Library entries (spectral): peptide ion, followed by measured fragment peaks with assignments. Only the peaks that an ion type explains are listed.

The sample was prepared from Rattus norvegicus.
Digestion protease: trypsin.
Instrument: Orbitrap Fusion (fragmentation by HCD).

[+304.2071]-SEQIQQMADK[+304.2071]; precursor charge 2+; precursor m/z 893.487
peak(451.320, 100)[y1] peak(649.347, 93)[b3] peak(762.430, 56)[b4]
peak(521.288, 44)[b2] peak(1018.546, 41)[b6] peak(305.214, 40)[intact tag]
peak(637.383, 38)[y3] peak(890.489, 37)[b5] peak(768.423, 32)[y4]
peak(566.346, 29)[y2] peak(392.246, 28)[b1] peak(896.481, 26)[y5]
peak(734.436, 23)[a4] peak(1149.587, 23)[b7] peak(1024.539, 22)[y6]
peak(1335.650, 19)[b9] peak(1007.512, 15)[y6-NH3] peak(621.352, 15)[a3]
peak(884.975, 13)[precursor-NH3²⁺] peak(1137.623, 10)[y7] peak(1220.621, 9)[b8]
peak(879.455, 9)[y5-NH3] peak(862.494, 9)[a5] peak(364.251, 8)[a1]
peak(493.293, 8)[a2] peak(884.480, 8)[precursor-H2O²⁺] peak(990.554, 7)[a6]
peak(257.124, 5)[internal QQ] peak(258.108, 5)[internal EQ]
Assignment confidence: 0.99

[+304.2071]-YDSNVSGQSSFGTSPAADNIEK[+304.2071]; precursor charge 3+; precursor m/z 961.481
peak(580.362, 100)[y2] peak(784.379, 88)[b4] peak(883.448, 82)[b5]
peak(451.320, 67)[y1] peak(1161.642, 38)[y8] peak(583.305, 29)[b2]
peak(922.516, 27)[y5] peak(970.479, 25)[b6] peak(305.215, 25)[intact tag]
peak(693.447, 24)[y3] peak(468.278, 24)[b1] peak(1155.559, 22)[b8]
peak(355.161, 22)[internal PAAD] peak(807.489, 22)[y4] peak(993.552, 21)[y6]
peak(1027.501, 20)[b7] peak(581.325, 20)[y8²⁺] peak(120.081, 19)[imm F]
peak(273.119, 17)[internal SGQ] peak(169.097, 12)[internal PA] peak(855.453, 12)[a5]
peak(670.336, 12)[b3] peak(562.352, 12)[y2-H2O] peak(1242.589, 11)[b9]
peak(240.134, 11)[internal PAA] peak(145.061, 10)[internal SG] peak(582.288, 9)[internal PAADNI]
peak(256.129, 8)[internal SPA] peak(255.109, 8)[internal SGQ-H2O] peak(952.468, 8)[b6-H2O]
peak(1248.675, 7)[y9] peak(440.283, 7)[a1] peak(141.102, 7)[internal PA-CO]
peak(186.087, 7)[internal GQ] peak(1009.489, 7)[b7-H2O] peak(469.204, 6)[internal PAADN]
peak(1064.594, 6)[y7]
Assignment confidence: 0.99

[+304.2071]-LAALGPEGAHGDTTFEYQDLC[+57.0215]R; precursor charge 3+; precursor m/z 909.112
peak(730.478, 100)[b5] peak(560.373, 88)[b3] peak(448.234, 84)[y3]
peak(673.457, 72)[b4] peak(418.299, 71)[b1] peak(175.119, 62)[y1]
peak(305.215, 58)[intact tag] peak(1505.641, 53)[y12 iso1] peak(489.336, 46)[b2]
peak(854.383, 42)[y6] peak(284.124, 39)[internal GPE] peak(1504.637, 37)[y12]
peak(1333.590, 34)[y10 iso1] peak(611.350, 30)[b10²⁺] peak(1332.588, 30)[y10]
peak(1084.631, 30)[b9] peak(390.303, 29)[a1] peak(1130.493, 26)[y8]
peak(821.853, 24)[y13²⁺ iso1] peak(1013.594, 22)[b8] peak(697.373, 22)[b12²⁺]
peak(227.103, 22)[internal PE] peak(563.261, 18)[y4] peak(318.123, 18)[y2-NH3]
peak(983.426, 17)[y7] peak(1447.616, 17)[y11] peak(936.481, 16)[b16²⁺]
peak(310.115, 15)[internal HGD] peak(158.092, 14)[y1-NH3] peak(956.572, 13)[b7]
peak(821.350, 13)[y13²⁺] peak(195.088, 13)[internal HG]
Assignment confidence: 0.99

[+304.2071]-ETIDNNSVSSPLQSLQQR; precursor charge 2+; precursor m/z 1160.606
peak(434.257, 100)[b1] peak(535.305, 55)[b2] peak(763.415, 53)[b4]
peak(970.548, 41)[y8 iso1] peak(1144.613, 39)[y10 iso1] peak(1143.609, 36)[y10]
peak(969.546, 35)[y8] peak(175.119, 32)[y1] peak(305.214, 28)[intact tag]
peak(648.389, 28)[b3] peak(877.459, 25)[b5] peak(1057.581, 21)[y9 iso1]
peak(406.262, 18)[a1] peak(1056.577, 18)[y9] peak(631.353, 17)[y5]
peak(507.310, 17)[a2] peak(759.411, 15)[y6] peak(620.393, 14)[a3]
peak(431.236, 13)[y3] peak(1242.678, 13)[y11] peak(1177.601, 13)[b8]
peak(1557.796, 11)[y14] peak(544.322, 11)[y4] peak(158.093, 10)[y1-NH3]
peak(286.151, 9)[y2-NH3] peak(414.210, 9)[y3-NH3]
Assignment confidence: 0.99